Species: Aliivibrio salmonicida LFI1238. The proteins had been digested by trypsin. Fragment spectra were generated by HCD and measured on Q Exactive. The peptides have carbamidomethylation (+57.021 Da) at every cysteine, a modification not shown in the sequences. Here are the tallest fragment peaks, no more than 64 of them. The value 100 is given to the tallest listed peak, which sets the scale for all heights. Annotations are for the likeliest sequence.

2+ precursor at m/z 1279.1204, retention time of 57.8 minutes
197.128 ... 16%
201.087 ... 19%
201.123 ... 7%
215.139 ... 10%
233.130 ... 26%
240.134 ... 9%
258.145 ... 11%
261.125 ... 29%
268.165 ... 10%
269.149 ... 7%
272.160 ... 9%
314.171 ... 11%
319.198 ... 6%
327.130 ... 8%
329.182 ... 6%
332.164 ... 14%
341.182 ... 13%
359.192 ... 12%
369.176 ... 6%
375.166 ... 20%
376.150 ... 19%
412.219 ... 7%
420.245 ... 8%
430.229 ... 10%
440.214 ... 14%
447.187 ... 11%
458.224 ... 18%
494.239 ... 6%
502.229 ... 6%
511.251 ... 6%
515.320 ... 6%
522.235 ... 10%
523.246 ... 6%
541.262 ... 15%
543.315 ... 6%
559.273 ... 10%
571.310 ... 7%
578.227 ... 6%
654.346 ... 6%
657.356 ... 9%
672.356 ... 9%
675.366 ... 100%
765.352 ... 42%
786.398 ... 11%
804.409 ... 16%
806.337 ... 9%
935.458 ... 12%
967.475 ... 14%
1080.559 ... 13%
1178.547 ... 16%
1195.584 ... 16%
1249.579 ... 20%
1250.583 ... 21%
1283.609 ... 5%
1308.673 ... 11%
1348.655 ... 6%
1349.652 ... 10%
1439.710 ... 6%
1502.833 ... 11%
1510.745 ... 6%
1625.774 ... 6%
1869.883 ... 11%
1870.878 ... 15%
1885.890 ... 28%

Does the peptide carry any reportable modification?
The answer is no.

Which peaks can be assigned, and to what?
{"675.366": "y7", "1885.890": "y17", "1250.583": "b12 isotope", "1249.579": "b12", "376.150": "int. PYD", "201.087": "b2", "458.224": "b5", "197.128": "int. LT-H2O", "1195.584": "y11", "804.409": "y8", "967.475": "y9", "440.214": "b5-H2O", "1080.559": "y10", "359.192": "int. SGLT", "447.187": "int. PYDA", "258.145": "int. ISG", "786.398": "y8-H2O", "314.171": "b3", "1308.673": "y12", "430.229": "a5", "215.139": "int. LT", "657.356": "y7-H2O", "672.356": "b7", "272.160": "int. GLT", "240.134": "int. ISG-H2O", "420.245": "y4", "571.310": "b6", "201.123": "y2-NH3", "1510.745": "y14", "319.198": "y3", "1439.710": "y13", "543.315": "a6", "654.346": "b7-H2O", "1625.774": "y15", "578.227": "int. PYDAM"}

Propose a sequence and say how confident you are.
AEISGLTPYDAMLDLYEPGTTTAK - very strong
Apparently also in the isolation window: M(+15.99)LATGVDM(+15.99)FLDIHGDEAIPYNFVAGGEGIPSYNER, 3+, precursor 1277.59. Ions: b2 261.125, b3 332.164, y6 765.352, y8 935.458, y11 1178.547, y13 1348.655, y17 1869.883